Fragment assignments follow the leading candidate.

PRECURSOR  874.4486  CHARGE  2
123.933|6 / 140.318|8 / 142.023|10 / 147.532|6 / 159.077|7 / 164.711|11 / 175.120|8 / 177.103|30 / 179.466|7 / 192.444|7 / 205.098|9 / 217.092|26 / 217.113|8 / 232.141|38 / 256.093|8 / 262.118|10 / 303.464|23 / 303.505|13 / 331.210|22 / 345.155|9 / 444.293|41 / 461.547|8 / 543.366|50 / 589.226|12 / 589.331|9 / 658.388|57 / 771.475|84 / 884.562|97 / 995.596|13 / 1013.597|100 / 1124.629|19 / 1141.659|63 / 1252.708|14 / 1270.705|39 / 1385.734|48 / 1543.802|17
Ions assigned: 1013.597 is y9; 884.562 is y8; 771.475 is y7; 1141.659 is y10; 658.388 is y6; 543.366 is y5; 1385.734 is y12; 444.293 is y4; 1270.705 is y11; 232.141 is y2; 177.103 is a2; 331.210 is y3; 1124.629 is y10-NH3; 1543.802 is y14; 1252.708 is y11-H2O; 995.596 is y9-H2O; 589.226 is b6-H2O; 262.118 is b3; 205.098 is b2; 345.155 is b4-H2O; 175.120 is y1; 159.077 is int(GT)
Suggested sequence: GFGTDEQEIIDVLVGR (high)
Theoretical neutral mass: 1746.8788 Da; Precursor mass error: +2.2 ppm; Matched intensity: 84%; Backbone bonds with an ion: 14 of 15; Observed mass: 1746.883 Da

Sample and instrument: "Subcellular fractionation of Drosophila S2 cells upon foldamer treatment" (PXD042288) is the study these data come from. Source organism: Drosophila melanogaster. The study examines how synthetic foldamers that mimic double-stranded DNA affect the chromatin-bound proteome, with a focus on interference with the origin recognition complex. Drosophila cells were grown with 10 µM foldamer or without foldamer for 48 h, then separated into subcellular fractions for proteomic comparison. Sample details: material: cultured cells; medium: Schneider's Drosophila medium; time: 48 h. Enzyme used for proteolysis: trypsin. Instrument and fragmentation method: Q Exactive HF, HCD.